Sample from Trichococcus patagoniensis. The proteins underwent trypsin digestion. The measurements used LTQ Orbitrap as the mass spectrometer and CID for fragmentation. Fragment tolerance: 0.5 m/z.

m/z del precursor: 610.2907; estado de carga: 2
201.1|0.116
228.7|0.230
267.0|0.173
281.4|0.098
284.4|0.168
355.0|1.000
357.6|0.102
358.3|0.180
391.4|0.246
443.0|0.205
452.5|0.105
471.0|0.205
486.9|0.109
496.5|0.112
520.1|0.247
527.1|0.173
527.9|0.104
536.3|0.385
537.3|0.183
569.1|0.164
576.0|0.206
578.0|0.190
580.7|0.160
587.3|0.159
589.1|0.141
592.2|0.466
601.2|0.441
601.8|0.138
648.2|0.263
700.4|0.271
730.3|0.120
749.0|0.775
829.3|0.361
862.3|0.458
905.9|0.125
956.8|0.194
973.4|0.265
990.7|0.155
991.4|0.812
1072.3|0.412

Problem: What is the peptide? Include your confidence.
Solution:
1. VEEITQEKDE | very high, 99%

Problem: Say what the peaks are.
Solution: y8 = 991.4; y6 = 749.0; y7 = 862.3; precursor-H2O^2 = 601.2; b9 = 1072.3; b7 = 829.3; b6 = 700.4; y8-H2O = 973.4; y5 = 648.2; y4 = 520.1; b4 = 471.0; a4 = 443.0; b3 = 358.3; a2 = 201.1

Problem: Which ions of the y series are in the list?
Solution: y4, y5, y6, y7 and y8.